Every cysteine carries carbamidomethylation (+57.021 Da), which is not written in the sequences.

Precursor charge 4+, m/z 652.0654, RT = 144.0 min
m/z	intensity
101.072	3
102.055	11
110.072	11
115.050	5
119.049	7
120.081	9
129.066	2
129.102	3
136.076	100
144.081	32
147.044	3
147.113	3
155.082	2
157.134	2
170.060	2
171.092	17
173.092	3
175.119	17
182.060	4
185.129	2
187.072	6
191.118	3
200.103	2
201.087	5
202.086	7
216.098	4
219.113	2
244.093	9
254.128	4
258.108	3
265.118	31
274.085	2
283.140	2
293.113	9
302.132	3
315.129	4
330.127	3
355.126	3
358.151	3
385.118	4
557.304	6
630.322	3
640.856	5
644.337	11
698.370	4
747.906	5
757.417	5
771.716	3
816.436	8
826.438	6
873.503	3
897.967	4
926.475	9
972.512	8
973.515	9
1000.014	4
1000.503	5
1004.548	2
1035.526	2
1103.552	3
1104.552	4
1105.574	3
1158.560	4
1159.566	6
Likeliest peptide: YEGGEAFGYHVDNALRPVPGTAER
How sure: 99%
PTMs: none
Molecular formula: C115H169N33O37
Precursor mass error: -1.2 ppm
Share of listed intensity explained: 63%
Species: Bordetella bronchiseptica
Residues whose order the peaks leave open: Y1-E2, G3-E5, N13-R16, P17-V18, P19-E23
Peak labels: 102.055 imm E; 110.072 imm H; 115.050 int GG; 120.081 imm F; 136.076 imm Y; 155.082 int PG; 157.134 int AL-CO; 173.092 int TA; 175.119 y_1; 185.129 int AL; 187.072 int EG; 191.118 int AF-CO; 201.087 int EA; 219.113 int AF; 244.093 int EGG; 258.108 int GEA; 265.118 a_2; 293.113 b_2; 302.132 int TAE; 315.129 int GGEA; 358.151 int GYH; 630.322 y_6; 640.856 y_12++; 698.370 y_13++; 747.906 y_14++; 771.716 y_22+++; 816.436 y_15++; 826.438 y_8; 897.967 y_16++; 926.475 y_17++; 1000.014 y_18++; 1035.526 y_19++

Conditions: Origin (species): Bordetella bronchiseptica. Sample details: material: cells; medium: Stainer-Scholte medium. Proteins were cut into peptides with trypsin. The mass spectrometer used for acquisition was Q Exactive.